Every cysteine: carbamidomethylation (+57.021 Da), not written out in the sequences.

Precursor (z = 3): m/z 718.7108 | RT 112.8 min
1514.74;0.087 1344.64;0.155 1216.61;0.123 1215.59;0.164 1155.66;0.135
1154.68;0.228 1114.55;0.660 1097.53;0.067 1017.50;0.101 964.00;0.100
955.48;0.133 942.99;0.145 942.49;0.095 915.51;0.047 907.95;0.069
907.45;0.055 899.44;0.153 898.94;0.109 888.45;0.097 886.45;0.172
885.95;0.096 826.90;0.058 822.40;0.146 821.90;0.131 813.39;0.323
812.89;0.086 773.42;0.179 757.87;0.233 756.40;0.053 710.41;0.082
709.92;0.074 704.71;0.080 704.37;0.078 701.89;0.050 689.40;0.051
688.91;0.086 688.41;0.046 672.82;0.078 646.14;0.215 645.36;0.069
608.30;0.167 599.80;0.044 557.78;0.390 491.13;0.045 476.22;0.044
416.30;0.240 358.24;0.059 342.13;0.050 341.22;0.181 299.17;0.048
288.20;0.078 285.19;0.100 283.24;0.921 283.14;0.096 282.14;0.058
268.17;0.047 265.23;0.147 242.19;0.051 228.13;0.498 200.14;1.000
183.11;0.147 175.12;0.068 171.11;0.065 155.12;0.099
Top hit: NILK(carb)QGIETPEDQNDLRK (tentative, 55%); alternatively (carb)-NILKQGIETPEDQNDLRK (tentative, 45%)
The site of the modification is ambiguous.
Protein: Splicing factor 1 (SF1, Q15637) | Protein positions: 224-241 | Neutral mass: 2153.111 Da
Fragment annotation (top candidate):
1514.74;0.087[y13] 1344.64;0.155[y11] 1216.61;0.123[unassigned] 1215.59;0.164[y10] 1155.66;0.135[unassigned]
1154.68;0.228[unassigned] 1114.55;0.660[y9] 1097.53;0.067[y9-NH3] 1017.50;0.101[y8] 964.00;0.100[y16^2+]
955.48;0.133[y16-NH3^2+] 942.99;0.145[unassigned] 942.49;0.095[unassigned] 915.51;0.047[unassigned] 907.95;0.069[y15^2+ isotope]
907.45;0.055[y15^2+] 899.44;0.153[y15-NH3^2+ isotope] 898.94;0.109[y15-NH3^2+] 888.45;0.097[y7] 886.45;0.172[unassigned]
885.95;0.096[unassigned] 826.90;0.058[unassigned] 822.40;0.146[y14^2+ isotope] 821.90;0.131[y14^2+] 813.39;0.323[y14-NH3^2+]
812.89;0.086[y14-H2O^2+] 773.42;0.179[y6] 757.87;0.233[y13^2+] 756.40;0.053[y6-NH3] 710.41;0.082[unassigned]
709.92;0.074[unassigned] 704.71;0.080[unassigned] 704.37;0.078[unassigned] 701.89;0.050[unassigned] 689.40;0.051[unassigned]
688.91;0.086[unassigned] 688.41;0.046[unassigned] 672.82;0.078[y11^2+] 646.14;0.215[unassigned] 645.36;0.069[y5]
608.30;0.167[y10^2+] 599.80;0.044[y10-NH3^2+] 557.78;0.390[y9^2+] 491.13;0.045[unassigned] 476.22;0.044[unassigned]
416.30;0.240[y3] 358.24;0.059[unassigned] 342.13;0.050[int. PED] 341.22;0.181[b3] 299.17;0.048[int. QGI]
288.20;0.078[unassigned] 285.19;0.100[int. LK(carb)] 283.24;0.921[unassigned] 283.14;0.096[unassigned] 282.14;0.058[unassigned]
268.17;0.047[unassigned] 265.23;0.147[unassigned] 242.19;0.051[unassigned] 228.13;0.498[b2] 200.14;1.000[a2]
183.11;0.147[unassigned] 175.12;0.068[unassigned] 171.11;0.065[int. GI] 155.12;0.099[unassigned]

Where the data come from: This sample is of Homo sapiens origin. Recorded for this sample: strain: LoVo. Proteolysis: trypsin. The fragments were produced by HCD.